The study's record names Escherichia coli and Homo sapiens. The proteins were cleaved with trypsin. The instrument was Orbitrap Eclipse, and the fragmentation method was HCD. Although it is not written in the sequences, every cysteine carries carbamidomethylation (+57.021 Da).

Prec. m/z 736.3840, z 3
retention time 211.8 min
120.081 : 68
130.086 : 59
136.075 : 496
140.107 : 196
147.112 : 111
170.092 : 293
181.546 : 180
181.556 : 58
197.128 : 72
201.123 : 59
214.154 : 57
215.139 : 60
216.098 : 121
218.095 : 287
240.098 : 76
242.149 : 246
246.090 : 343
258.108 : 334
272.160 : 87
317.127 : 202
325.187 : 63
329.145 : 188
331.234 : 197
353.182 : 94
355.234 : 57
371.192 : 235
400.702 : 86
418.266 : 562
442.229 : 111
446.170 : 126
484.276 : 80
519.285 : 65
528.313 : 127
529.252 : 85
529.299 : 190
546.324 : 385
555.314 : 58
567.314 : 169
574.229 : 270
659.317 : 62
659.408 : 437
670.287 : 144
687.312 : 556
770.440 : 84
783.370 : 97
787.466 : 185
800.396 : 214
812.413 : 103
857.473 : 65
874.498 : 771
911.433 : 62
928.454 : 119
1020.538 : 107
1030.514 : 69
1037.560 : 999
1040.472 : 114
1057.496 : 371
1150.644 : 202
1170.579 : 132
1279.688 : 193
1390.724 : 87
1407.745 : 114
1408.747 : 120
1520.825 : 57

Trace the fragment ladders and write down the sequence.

The uncharged mass of the precursor at m/z 736.3840 (3+) is 2206.130 Da.

y series (read from the C-terminus; start 19.018, water plus a proton):
y1 147.112: +128.094 = K
y ion 331.234: +184.122 = maybe A + L/I; order not shown
y ion 418.266: +87.032 = S
y ion 546.324: +128.058 = Q
y ion 659.408: +113.084 = L/I
y ion 787.466: +128.058 = Q
y ion 874.498: +87.032 = S
y ion 1037.560: +163.062 = Y
y ion 1150.644: +113.084 = L/I
y ion 1279.688: +129.044 = E
y ion 1407.745: +128.057 = Q
y ion 1520.825: +113.080 = L/I
The whole peptide (MH+) lies 686.31 above the last y ion, matching an unresolved gap

b series, N-terminal end first, starting from the mass of a proton (1.007):
b2 246.090: +245.083 = maybe M + N; order not shown
b3 317.127: +71.037 = A
b4 446.170: +129.043 = E
b5 574.229: +128.059 = Q
b6 687.312: +113.083 = L/I
b7 800.396: +113.084 = L/I
b8 928.454: +128.058 = Q
b9 1057.496: +129.042 = E
b10 1170.579: +113.083 = L/I

From these steps alone: [245.083]AEQLLQELYSQLQS[184.122]K. L stands for leucine or isoleucine, which have the same mass.

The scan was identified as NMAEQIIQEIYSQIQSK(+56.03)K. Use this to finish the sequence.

NM weighs 245.083, for the gap of 245.083.
K(+56.03) weighs 184.121, for the gap of 184.122.
Its calculated mass is 2206.130 Da, and the precursor gives 2206.130.

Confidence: 90%
Annotated peaks:
1037.560,y(8)
874.498,y(7)
418.266,y(3)
687.312,b(6)
136.075,immonium Y
659.408,y(5)
546.324,y(4)
1057.496,b(9)
246.090,b(2)
258.108,internal-EQ
218.095,a(2)
574.229,b(5)
242.149,internal-QI
371.192,internal-EQI
800.396,b(7)
317.127,b(3)
1150.644,y(9)
331.234,y(2)
1279.688,y(10)
529.299,y(4)-NH3
329.145,internal-AEQ
787.466,y(6)
567.314,y(9)-NH3++
670.287,b(6)-NH3
1170.579,b(10)
528.313,y(4)-H2O
446.170,b(4)
216.098,internal-SQ
1408.747,y(11) M+1
928.454,b(8)
1040.472,b(9)-NH3
1407.745,y(11)
442.229,internal-AEQI
147.112,y(1)
1020.538,y(8)-NH3
783.370,b(7)-NH3
353.182,internal-EQI-H2O
272.160,internal-SK(+56.03)
1390.724,y(11)-NH3
770.440,y(6)-NH3
484.276,internal-EQII
240.098,internal-EQ-H2O
519.285,y(8)++
857.473,y(7)-NH3
659.317,a(6)
911.433,b(8)-NH3
130.086,y(1)-NH3
201.123,y(3)-NH3++
355.234,internal-QII
214.154,internal-QI-CO
1520.825,y(12)